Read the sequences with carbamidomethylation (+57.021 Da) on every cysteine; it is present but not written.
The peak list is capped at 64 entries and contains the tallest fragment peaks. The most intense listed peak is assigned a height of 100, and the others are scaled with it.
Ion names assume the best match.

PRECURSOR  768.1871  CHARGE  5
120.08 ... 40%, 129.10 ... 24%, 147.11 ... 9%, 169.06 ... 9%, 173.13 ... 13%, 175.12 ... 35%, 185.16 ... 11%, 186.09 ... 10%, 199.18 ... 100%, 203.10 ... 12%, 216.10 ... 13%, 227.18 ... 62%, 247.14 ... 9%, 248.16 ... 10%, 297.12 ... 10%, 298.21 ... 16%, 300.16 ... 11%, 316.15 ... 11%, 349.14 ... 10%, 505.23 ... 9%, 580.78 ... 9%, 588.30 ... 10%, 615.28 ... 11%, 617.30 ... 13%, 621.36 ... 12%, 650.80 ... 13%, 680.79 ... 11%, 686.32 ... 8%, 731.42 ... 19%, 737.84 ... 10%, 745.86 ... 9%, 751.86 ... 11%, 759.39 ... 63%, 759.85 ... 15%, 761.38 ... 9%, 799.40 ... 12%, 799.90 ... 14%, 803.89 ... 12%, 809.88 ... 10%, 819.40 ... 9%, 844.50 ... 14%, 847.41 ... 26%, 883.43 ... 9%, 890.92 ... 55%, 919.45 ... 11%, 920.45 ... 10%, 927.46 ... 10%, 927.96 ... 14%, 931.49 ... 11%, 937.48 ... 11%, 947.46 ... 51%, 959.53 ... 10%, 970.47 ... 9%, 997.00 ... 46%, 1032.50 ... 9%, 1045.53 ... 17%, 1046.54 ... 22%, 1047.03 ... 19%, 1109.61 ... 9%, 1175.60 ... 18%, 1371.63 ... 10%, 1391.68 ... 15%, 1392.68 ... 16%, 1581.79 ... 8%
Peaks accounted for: [(175.12, "y1"), (731.42, "y7"), (844.50, "y8"), (959.53, "y9"), (1175.60, "y11"), (588.30, "y11++"), (1391.68, "y13"), (803.89, "y15++"), (847.41, "y16++"), (890.92, "y17++"), (947.46, "y18++"), (997.00, "y19++"), (227.18, "b2"), (298.21, "b3"), (1109.61, "b11"), (799.40, "b16++"), (751.86, "y14-NH3++"), (199.18, "a2"), (186.09, "int GQ"), (216.10, "int SQ"), (247.14, "int FV"), (300.16, "int LGE"), (316.15, "int SDL"), (120.08, "immonium F"), (799.90, "b16++ M+1"), (1392.68, "y13 M+1")]
Likeliest peptide: LIAASSRPNQASSEGQFVVLSSSQSEESDLGEGGKKR selected as M+1
ID confidence: 0.90
Calculated monoisotopic mass: 3834.8984 Da
Cleavages seen: 15 of 36
Source protein: DCC-interacting protein 13-alpha (APPL1, Q9UKG1)
Neutral mass: 3835.899 Da (M+1 peak)
Order not fixed by the main ion series: A4-A11, S12-Q16, F17-V18, S23-Q24, S25-E26, E27-S28, G31-K36

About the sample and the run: Origin (species): Homo sapiens. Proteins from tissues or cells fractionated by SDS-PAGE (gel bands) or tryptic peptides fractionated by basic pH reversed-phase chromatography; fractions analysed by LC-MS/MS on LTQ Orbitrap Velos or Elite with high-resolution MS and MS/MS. Recorded for this sample: clinical group: histologically normal; time: fetal; material: heart; extract: basic reversed-phase peptide fractionation; method: basic reversed-phase fractionation, LTQ Orbitrap Elite; fraction: 08. Proteolysis was carried out with trypsin. Fragmentation was done with HCD.